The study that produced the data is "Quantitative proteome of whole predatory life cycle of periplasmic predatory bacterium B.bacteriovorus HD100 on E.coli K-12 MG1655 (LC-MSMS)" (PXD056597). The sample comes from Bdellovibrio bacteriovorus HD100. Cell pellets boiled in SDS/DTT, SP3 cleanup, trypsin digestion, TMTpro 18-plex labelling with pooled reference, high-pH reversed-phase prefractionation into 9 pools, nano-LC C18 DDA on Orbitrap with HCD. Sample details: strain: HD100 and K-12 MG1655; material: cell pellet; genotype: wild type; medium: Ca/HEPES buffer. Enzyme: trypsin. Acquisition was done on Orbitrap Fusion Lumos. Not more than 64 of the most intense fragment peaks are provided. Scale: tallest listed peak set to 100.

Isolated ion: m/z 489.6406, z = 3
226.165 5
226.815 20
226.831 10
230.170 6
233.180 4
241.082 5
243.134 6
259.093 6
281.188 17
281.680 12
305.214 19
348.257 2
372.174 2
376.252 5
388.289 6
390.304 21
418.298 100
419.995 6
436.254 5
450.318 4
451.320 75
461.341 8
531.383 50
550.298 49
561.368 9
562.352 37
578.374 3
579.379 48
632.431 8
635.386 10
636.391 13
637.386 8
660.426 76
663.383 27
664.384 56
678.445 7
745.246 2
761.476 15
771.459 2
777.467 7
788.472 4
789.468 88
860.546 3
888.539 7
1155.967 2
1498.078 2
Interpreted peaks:
b1	418.298
b4	789.468
b3	660.426
y1	451.320
b2	531.383
y2	579.379
y2-NH3	562.352
a1	390.304
whole tag	305.214
a4	761.476
y2-NH3²⁺	281.680
y2-H2O	561.368
a3	632.431
y3	678.445
b5	888.539
EE internal	259.093
LE internal	243.134
y1²⁺	226.165
EE-H2O internal	241.082
a5	860.546
b4-H2O	771.459
LEE internal	372.174
Assignment: (tmtpro)-LLEEVQK(tmtpro), probability 95%
Molecular formula: C54[13C]14H117N11[15N]4O19 | Calculated mass: 1465.9001 Da | Matched intensity: 69% | Backbone bonds with an ion: 6 of 6 | Protein's organism: Bdellovibrio bacteriovorus | Order not shown by the fragments: none